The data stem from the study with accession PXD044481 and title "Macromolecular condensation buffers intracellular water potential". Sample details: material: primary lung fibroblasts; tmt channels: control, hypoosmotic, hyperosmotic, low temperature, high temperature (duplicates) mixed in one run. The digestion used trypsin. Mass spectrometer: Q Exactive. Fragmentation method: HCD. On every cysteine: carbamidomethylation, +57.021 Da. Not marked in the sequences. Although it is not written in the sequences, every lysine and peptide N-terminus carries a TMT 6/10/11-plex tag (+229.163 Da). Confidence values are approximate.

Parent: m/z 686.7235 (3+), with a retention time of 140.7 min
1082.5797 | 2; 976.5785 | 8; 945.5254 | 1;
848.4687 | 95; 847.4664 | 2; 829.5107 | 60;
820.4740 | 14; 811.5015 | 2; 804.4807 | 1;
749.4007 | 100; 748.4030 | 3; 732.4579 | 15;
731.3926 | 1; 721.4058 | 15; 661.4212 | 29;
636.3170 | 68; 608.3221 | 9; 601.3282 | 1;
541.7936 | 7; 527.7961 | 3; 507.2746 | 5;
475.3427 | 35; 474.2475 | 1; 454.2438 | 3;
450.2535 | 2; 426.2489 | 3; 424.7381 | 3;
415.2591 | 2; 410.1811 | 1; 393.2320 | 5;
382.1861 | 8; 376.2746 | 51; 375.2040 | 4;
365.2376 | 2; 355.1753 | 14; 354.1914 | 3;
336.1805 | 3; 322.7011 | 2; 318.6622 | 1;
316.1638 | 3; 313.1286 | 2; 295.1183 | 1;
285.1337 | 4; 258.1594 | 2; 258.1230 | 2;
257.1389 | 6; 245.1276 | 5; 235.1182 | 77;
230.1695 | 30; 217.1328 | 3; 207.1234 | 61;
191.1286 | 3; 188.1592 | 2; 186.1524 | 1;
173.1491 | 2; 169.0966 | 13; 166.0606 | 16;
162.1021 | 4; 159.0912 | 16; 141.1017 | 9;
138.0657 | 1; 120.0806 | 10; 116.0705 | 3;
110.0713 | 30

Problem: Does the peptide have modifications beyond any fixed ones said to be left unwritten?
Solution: Modifications to report: none.

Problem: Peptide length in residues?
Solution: Number of residues: 14.

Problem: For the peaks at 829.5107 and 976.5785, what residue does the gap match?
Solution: With a residue mass of 147.0684, phenylalanine (F) matches the gap of 147.0678.

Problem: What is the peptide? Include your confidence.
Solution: {"YGGELVPHFPAWVK": "very high"}

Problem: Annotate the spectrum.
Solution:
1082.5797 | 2 b8; 976.5785 | 8 y6; 945.5254 | 1 b7;
848.4687 | 95 b6; 847.4664 | 2 ?; 829.5107 | 60 y5;
820.4740 | 14 a6; 811.5015 | 2 ?; 804.4807 | 1 ?;
749.4007 | 100 b5; 748.4030 | 3 ?; 732.4579 | 15 y4;
731.3926 | 1 b5-H2O; 721.4058 | 15 a5; 661.4212 | 29 y3;
636.3170 | 68 b4; 608.3221 | 9 a4; 601.3282 | 1 ?;
541.7936 | 7 b8 2+; 527.7961 | 3 ?; 507.2746 | 5 b3;
475.3427 | 35 y2; 474.2475 | 1 ?; 454.2438 | 3 PAWV internal;
450.2535 | 2 b2; 426.2489 | 3 ?; 424.7381 | 3 ?;
415.2591 | 2 y5 2+; 410.1811 | 1 ?; 393.2320 | 5 b1;
382.1861 | 8 PHF internal; 376.2746 | 51 y1; 375.2040 | 4 ?;
365.2376 | 2 a1; 355.1753 | 14 PAW internal; 354.1914 | 3 ?;
336.1805 | 3 ?; 322.7011 | 2 y3-NH3 2+; 318.6622 | 1 ?;
316.1638 | 3 FPA internal; 313.1286 | 2 ?; 295.1183 | 1 ?;
285.1337 | 4 HF internal; 258.1594 | 2 ?; 258.1230 | 2 AW internal;
257.1389 | 6 HF-CO internal; 245.1276 | 5 FP internal; 235.1182 | 77 PH internal;
230.1695 | 30 tag ion; 217.1328 | 3 FP-CO internal; 207.1234 | 61 PH-CO internal;
191.1286 | 3 ?; 188.1592 | 2 ?; 186.1524 | 1 ?;
173.1491 | 2 ?; 169.0966 | 13 PA internal; 166.0606 | 16 ?;
162.1021 | 4 ?; 159.0912 | 16 imm. W; 141.1017 | 9 PA-CO internal;
138.0657 | 1 ?; 120.0806 | 10 imm. F; 116.0705 | 3 ?;
110.0713 | 30 imm. H

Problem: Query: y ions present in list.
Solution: y1, y2, y3, y4, y5 and y6.

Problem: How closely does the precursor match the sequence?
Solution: The calculated m/z equals 686.7241; accordingly, the error equals -0.8 ppm.

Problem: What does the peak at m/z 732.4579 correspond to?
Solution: m/z 732.4579, ion y4, the last 4 residues (AWVK), charge 1+.